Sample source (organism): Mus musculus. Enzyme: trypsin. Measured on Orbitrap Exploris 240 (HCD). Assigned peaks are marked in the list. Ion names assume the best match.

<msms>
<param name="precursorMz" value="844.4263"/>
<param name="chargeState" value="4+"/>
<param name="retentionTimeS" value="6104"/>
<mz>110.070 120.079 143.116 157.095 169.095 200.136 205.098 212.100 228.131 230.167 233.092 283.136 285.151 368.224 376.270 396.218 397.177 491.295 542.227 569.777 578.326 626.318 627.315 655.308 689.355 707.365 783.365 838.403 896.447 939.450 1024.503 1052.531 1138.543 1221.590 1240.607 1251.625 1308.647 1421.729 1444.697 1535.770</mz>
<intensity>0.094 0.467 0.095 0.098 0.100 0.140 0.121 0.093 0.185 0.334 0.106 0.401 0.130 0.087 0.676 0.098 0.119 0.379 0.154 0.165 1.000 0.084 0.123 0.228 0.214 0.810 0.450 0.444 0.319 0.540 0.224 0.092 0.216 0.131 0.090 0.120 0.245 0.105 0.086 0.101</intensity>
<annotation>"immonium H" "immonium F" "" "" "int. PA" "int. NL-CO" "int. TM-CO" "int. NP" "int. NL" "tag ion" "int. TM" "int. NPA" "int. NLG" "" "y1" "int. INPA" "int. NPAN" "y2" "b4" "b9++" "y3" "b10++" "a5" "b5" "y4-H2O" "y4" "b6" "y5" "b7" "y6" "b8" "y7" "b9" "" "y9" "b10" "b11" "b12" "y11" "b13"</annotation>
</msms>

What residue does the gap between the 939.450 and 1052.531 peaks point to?
For a gap of 113.081, the match is leucine or isoleucine (L/I), with residue mass 113.084.

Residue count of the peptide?
28 residues long.

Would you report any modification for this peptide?
Yes, this peptide carries a TMT 6/10/11-plex tag on K28.

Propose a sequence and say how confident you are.
FQEHLQLQNLGINPANIGFSTLTMESDK(+229.16) [very strong]

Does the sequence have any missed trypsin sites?
None were missed.

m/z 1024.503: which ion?
Peak m/z 1024.503 -> b8: the first 8 residues (FQEHLQLQ), charge 1+.

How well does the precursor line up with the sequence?
Expected m/z 844.4368; deviation -12.4 ppm.